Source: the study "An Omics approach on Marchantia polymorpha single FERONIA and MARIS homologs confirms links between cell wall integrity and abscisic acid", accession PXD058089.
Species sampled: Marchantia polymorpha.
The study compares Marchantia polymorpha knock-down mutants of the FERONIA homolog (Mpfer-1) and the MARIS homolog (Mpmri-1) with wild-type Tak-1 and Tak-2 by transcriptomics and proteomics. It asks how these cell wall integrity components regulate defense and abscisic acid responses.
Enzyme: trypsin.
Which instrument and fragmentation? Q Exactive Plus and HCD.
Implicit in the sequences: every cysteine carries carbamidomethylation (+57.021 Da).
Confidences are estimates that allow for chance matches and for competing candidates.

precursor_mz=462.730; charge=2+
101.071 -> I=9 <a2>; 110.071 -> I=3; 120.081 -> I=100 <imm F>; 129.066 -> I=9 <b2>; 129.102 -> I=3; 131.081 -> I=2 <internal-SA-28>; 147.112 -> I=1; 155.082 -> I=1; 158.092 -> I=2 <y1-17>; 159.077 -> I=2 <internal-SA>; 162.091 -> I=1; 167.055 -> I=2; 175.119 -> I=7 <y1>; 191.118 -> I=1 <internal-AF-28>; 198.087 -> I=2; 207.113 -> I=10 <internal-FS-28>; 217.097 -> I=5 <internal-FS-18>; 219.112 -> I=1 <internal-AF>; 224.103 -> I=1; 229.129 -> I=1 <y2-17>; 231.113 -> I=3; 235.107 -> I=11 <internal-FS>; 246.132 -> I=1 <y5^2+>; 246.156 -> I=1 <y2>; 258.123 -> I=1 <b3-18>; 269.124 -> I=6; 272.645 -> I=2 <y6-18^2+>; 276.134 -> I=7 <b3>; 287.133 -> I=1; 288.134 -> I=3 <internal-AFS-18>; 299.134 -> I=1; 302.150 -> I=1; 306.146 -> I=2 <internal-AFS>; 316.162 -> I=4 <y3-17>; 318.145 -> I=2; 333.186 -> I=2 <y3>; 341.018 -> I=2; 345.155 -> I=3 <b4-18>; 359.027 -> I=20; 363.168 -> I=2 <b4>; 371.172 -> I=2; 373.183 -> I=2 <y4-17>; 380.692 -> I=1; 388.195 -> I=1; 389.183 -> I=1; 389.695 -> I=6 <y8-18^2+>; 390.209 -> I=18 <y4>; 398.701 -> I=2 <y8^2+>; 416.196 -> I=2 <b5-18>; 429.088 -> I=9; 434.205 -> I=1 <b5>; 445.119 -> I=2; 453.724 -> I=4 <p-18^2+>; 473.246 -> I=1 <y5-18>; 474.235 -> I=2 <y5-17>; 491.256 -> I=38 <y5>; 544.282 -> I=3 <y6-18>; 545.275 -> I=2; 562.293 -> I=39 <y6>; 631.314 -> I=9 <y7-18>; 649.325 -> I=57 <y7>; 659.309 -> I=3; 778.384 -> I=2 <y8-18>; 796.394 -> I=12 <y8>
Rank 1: GAFSATGSAR
Assignment confidence: high, 99%
PTMs: none; Chemical formula: C38H61N13O14; Explained intensity: 84%; Observed mass: 923.445 Da; Order not shown by the fragments: G1-A2